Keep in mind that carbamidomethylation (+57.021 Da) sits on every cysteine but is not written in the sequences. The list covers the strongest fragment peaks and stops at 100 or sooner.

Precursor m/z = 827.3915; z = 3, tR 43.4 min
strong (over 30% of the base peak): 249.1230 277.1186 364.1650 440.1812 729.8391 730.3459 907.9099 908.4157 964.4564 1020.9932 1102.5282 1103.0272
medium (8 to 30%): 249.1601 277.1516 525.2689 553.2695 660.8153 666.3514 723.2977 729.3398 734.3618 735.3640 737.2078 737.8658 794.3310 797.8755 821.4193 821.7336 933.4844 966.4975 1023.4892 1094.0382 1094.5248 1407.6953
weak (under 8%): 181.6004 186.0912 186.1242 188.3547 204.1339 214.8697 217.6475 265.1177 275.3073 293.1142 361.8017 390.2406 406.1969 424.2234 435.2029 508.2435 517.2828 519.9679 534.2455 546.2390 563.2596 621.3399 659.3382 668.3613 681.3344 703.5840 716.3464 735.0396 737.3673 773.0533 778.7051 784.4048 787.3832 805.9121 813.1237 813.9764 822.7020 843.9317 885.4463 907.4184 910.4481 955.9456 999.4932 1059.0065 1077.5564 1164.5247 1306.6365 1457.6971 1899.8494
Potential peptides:
  FEYLLYGHHREQIACQACGK | almost certain
Modifications: only the fixed ones
Molecular formula: C109H162N32O31S2
Bonds covered: 15 of 19
Source protein: Zinc finger and BTB domain-containing protein 14 (ZBTB14, O43829)
Location: 265-284
Protein's organism: Homo sapiens
Observed mass: 2479.153 Da
Order not shown by the fragments: F1-E2, Y6-G7, E11-Q12, G19-K20
Annotation: 277.1186 -> b2+ | 908.4157 -> y15++ iso1 | 907.9099 -> y15++ | 964.4564 -> y16++ | 440.1812 -> b3+ | 1103.0272 -> y18++ iso1 | 249.1230 -> a2+ | 1020.9932 -> y17++ | 1102.5282 -> y18++ | 364.1650 -> y3+ | 730.3459 -> y12++ iso2 | 729.8391 -> y12++ iso1 | 729.3398 -> y12++ | 660.8153 -> y11++ | 553.2695 -> b4+ | 794.3310 -> y7+ | 797.8755 -> y13++ | 723.2977 -> y6+ | 1023.4892 -> b8+ | 525.2689 -> a4+ | 666.3514 -> b5+ | 1457.6971 -> y12+ | 955.9456 -> y16-NH3++ | 563.2596 -> y5+ | 843.9317 -> b13++ | 204.1339 -> y2+ | 435.2029 -> y4+ | 546.2390 -> y5-NH3+ | 1059.0065 -> b17++ | 907.4184 -> y8+ | 787.3832 -> b12++ | 406.1969 -> internal EYL | 293.1142 -> internal EY | 1164.5247 -> y10+ | 390.2406 -> internal YLL | 186.1242 -> y2-H2O+ | 265.1177 -> internal EY-CO

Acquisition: The sample was taken from Homo sapiens. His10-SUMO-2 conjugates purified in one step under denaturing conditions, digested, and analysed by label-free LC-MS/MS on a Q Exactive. Conditions of this sample: strain: U2OS; treatment: hydroxyurea; time: 24 h; extract: His10-SUMO-2 conjugate purification (denaturing). The proteins were cleaved with trypsin. Fragmentation by HCD.